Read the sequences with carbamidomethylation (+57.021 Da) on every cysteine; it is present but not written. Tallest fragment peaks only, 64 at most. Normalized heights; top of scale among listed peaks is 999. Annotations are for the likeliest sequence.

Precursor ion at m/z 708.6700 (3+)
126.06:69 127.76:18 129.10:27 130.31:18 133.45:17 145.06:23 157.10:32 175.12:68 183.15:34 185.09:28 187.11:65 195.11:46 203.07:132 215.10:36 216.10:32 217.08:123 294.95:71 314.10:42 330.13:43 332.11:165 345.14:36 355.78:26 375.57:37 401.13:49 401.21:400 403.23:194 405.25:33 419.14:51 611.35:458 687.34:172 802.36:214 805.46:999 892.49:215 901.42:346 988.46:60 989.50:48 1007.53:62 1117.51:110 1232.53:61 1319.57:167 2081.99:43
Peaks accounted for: 175.12 y1 +R | 401.21 y3 +PE | 611.35 y5 +PL | 805.46 y7 +PP | 403.23 y7 2+ | 892.49 y8 +S | 1007.53 y9 +D | 145.06 b2 +SG | 216.10 b3 +A | 345.14 b4 +E | 687.34 b7 +KDV | 802.36 b8 +D | 901.42 b9 +V | 988.46 b10 +S | 1117.51 b11 +E | 1232.53 b12 +D | 1319.57 b13 +S | 989.50 y9-H2O | 157.10 int(SP-CO) | 185.09 int(SP) | 187.11 int(VS) | 195.11 int(PP) | 203.07 int(DS) | 215.10 int(DV) | 217.08 int(SE) | 314.10 int(SED-H2O) | 330.13 int(DVD) | 332.11 int(SED) | 405.25 int(PPPL) | 419.14 int(SEDS)
Candidate: SGAEKDVDVSEDSPPPLPER (90%)
Modified residues: none | Theoretical neutral mass: 2123.0019 Da | Cleavages seen: 13 of 19 | Protein: Tyrosine-protein phosphatase non-receptor type 12 (PTPN12, Q05209) | Residues the ladder does not order: S1-G2, K5-V7, P16-L17, P18-E19

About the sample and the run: This sample is of Homo sapiens origin. The technique used to fragment the peptides was HCD.